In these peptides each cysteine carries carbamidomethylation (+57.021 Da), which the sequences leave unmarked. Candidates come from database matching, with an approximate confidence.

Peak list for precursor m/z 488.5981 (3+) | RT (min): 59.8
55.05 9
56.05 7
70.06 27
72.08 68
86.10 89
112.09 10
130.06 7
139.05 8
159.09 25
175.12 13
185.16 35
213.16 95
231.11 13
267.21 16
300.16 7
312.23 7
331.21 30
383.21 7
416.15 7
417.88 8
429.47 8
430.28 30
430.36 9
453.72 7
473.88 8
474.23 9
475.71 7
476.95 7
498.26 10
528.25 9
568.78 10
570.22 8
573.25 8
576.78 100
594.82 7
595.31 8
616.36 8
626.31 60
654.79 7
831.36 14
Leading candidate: IVVPGDGTNIWHR, probability 90%
Mass error: +3.0 ppm
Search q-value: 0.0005
Protein match: Epimerase (HFX_0842, I3R2V3)
Protein positions: 186-198
Protein's organism: Haloferax mediterranei
Neutral mass: 1462.772 Da
Fragment annotation: 70.06 immonium P, 72.08 immonium V, 86.10 immonium L/I, 112.09 immonium R-NH3, 159.09 immonium W, 175.12 y1+, 185.16 a2+, 213.16 b2+, 312.23 b3+, 498.26 y3+, 528.25 y9++, 576.78 y10++, 626.31 y11++

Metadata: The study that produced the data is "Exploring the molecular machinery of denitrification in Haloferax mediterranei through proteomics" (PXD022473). This one is from Haloferax mediterranei ATCC 33500. Sample conditions: strain: R-4 (ATCC 33500); material: membrane fraction (detergent micelles); genotype: wild type; treatment: anaerobic with 50 mM nitrate (denitrifying); time: 6 days anaerobic incubation; medium: 20% salt water with 0.5% yeast extract; extract: Triton X-100 solubilised membrane proteins; method: reversed-phase peptide LC, positive ESI QTOF, Auto MS/MS. The protease used was trypsin. Fragmentation method: CID.